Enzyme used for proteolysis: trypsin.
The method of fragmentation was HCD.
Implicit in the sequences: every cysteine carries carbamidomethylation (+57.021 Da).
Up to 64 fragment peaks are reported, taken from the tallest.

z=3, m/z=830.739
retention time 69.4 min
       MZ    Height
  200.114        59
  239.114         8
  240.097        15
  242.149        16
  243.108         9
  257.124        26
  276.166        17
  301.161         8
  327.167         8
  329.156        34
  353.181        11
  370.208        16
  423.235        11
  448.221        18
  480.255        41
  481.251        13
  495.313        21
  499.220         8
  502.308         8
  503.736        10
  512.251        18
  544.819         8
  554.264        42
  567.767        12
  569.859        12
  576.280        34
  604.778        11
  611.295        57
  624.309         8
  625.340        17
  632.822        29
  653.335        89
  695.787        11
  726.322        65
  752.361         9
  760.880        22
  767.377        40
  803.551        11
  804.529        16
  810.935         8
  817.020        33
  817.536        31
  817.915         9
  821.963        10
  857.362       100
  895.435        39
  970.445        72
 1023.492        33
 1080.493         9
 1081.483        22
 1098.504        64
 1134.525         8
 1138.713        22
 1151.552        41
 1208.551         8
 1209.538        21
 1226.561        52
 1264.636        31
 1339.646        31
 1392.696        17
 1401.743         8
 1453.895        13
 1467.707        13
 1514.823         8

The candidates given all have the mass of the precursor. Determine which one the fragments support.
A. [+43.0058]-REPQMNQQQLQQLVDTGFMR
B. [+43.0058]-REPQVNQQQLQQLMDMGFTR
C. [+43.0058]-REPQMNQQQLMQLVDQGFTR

Choose B, [+43.0058]-REPQVNQQQLQQLMDMGFTR. Matched b and y ions by option: 5 for A, 27 for B and 6 for C.

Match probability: 99%
Peak annotations:
| m/z | ion |
|---|---|
| 200.114 | b1 |
| 242.149 | int. QL |
| 243.108 | int. NQ |
| 257.124 | int. QQ |
| 276.166 | y2 |
| 301.161 | a2 |
| 327.167 | b5 2+ |
| 329.156 | b2 |
| 370.208 | int. QQL |
| 423.235 | y3 |
| 448.221 | b7 2+ |
| 480.255 | y4 |
| 503.736 | b8-NH3 2+ |
| 512.251 | b8 2+ |
| 554.264 | b4 |
| 567.767 | b9-NH3 2+ |
| 576.280 | b9 2+ |
| 604.778 | y10-H2O 2+ |
| 611.295 | y5 |
| 624.309 | b10-NH3 2+ |
| 625.340 | a5 |
| 632.822 | b10 2+ |
| 653.335 | b5 |
| 726.322 | y6 |
| 752.361 | b12-NH3 2+ |
| 760.880 | b12 2+ |
| 767.377 | b6 |
| 857.362 | y7 |
| 895.435 | b7 |
| 970.445 | y8 |
| 1023.492 | b8 |
| 1080.493 | y9-H2O |
| 1081.483 | y9-NH3 |
| 1098.504 | y9 |
| 1134.525 | b9-NH3 |
| 1151.552 | b9 |
| 1208.551 | y10-H2O |
| 1209.538 | y10-NH3 |
| 1226.561 | y10 |
| 1264.636 | b10 |
| 1339.646 | y11 |
| 1392.696 | b11 |
| 1467.707 | y12 |